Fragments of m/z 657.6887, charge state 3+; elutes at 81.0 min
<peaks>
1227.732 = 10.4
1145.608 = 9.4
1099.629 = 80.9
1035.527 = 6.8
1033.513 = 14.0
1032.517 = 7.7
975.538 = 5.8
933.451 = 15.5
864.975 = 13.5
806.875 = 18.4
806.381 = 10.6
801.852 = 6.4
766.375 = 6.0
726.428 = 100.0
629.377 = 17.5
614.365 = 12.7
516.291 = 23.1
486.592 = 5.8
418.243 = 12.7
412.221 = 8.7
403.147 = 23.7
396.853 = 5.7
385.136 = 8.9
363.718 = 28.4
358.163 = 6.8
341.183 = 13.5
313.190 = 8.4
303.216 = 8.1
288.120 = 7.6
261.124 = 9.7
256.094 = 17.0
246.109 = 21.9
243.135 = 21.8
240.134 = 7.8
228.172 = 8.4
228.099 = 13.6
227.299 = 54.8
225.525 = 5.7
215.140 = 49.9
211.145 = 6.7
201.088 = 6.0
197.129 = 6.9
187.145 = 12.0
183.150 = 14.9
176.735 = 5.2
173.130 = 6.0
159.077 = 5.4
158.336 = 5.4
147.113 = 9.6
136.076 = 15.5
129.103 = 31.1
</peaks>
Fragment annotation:
136.076,imm Y
159.077,int SA
183.150,int IP-CO
201.088,int AE
211.145,int IP
215.140,a2
228.172,int VK
243.135,b2
261.124,int PY
288.120,int SAE
358.163,b3
363.718,y6 2+
403.147,int EDSA
516.291,y4
614.365,y10 2+
629.377,y5
726.428,y6
864.975,y15 2+
1099.629,y9
1227.732,y10
Proposed peptides:
* LEDSAEVKPYIPLLNNR [good]
Chemical formula: C88H143N23O28; Mass error: -1.5 ppm; Observed mass: 1970.044 Da; Order not shown by the fragments: L1-E2, S4-V7, P9-I11, L14-R17

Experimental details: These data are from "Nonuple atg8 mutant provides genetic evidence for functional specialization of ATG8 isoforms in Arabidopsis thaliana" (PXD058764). Sampled organism(s): Arabidopsis thaliana. The sample: strain: Col-0; material: seedlings, 7-day-old; extract: streptavidin pull-down of biotinylated proteins, on-bead trypsin digest. Enzyme used for proteolysis: trypsin. For these measurements the instrument was Orbitrap Exploris 480 and fragmentation was done by HCD.